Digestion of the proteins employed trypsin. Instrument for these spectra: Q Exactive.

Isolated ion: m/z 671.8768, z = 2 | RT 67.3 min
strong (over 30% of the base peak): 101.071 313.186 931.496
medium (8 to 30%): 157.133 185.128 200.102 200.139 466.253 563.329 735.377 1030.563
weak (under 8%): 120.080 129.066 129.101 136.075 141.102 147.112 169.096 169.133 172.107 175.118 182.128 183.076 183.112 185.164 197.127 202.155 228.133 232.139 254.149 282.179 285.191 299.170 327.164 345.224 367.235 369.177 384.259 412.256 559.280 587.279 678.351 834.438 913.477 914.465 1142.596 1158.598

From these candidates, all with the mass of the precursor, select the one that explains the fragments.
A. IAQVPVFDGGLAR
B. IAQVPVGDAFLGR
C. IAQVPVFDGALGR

B fits best. b and y ions with a match: 9 for A, 13 for B and 11 for C.

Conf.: 99%
Ions assigned: 175.118 [y1]; 232.139 [y2]; 345.224 [y3]; 563.329 [y5]; 678.351 [y6]; 735.377 [y7]; 834.438 [y8]; 931.496 [y9]; 466.253 [y9 2+]; 1030.563 [y10]; 185.128 [b2]; 313.186 [b3]; 412.256 [b4]; 913.477 [y9-H2O]; 914.465 [y9-NH3]; 157.133 [a2]; 285.191 [a3]; 384.259 [a4]; 169.133 [internal VP-CO]; 172.107 [internal AQ-CO]; 197.127 [internal VP]; 200.102 [internal AQ]; 200.139 [internal QV-CO]; 228.133 [internal QV]; 254.149 [internal PVG]; 299.170 [internal AQV]; 369.177 [internal PVGD]; 587.279 [internal PVGDAF]; 101.071 [Q immonium]; 120.080 [F immonium]